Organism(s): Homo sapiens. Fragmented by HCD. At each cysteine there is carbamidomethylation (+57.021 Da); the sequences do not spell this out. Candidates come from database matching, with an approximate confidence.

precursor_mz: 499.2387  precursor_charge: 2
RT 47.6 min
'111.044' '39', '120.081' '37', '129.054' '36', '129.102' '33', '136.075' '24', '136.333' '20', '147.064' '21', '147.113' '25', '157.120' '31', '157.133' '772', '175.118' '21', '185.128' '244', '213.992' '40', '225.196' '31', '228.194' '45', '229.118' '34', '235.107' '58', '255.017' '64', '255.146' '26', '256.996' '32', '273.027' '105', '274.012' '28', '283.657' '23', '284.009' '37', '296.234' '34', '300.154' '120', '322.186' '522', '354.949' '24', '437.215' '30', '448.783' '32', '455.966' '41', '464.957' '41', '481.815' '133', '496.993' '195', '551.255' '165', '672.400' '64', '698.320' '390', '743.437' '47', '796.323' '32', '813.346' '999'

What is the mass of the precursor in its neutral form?
996.463 Da, the result of (m/z minus 1.00728) times 2.

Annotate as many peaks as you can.
m/z 175.12: y(1)
m/z 322.19: y(2)
m/z 437.22: y(3)
m/z 551.26: y(4)
m/z 698.32: y(5)
m/z 813.35: y(6)
m/z 185.13: b(2)
m/z 300.15: b(3)
m/z 796.32: y(6)-NH3
m/z 157.13: a(2)
m/z 229.12: LD internal
m/z 120.08: imm. F

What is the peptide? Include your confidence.
ALDFNDFR
Confidence in the match: very strong, 99%
Also possible: none in contention

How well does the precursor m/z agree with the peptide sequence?
Expected m/z 499.2405; deviation -3.7 ppm.

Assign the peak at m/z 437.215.
What appears at m/z 437.215 is y(3), namely the last 3 residues (DFR), charge 1+.

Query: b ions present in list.
b2 and b3.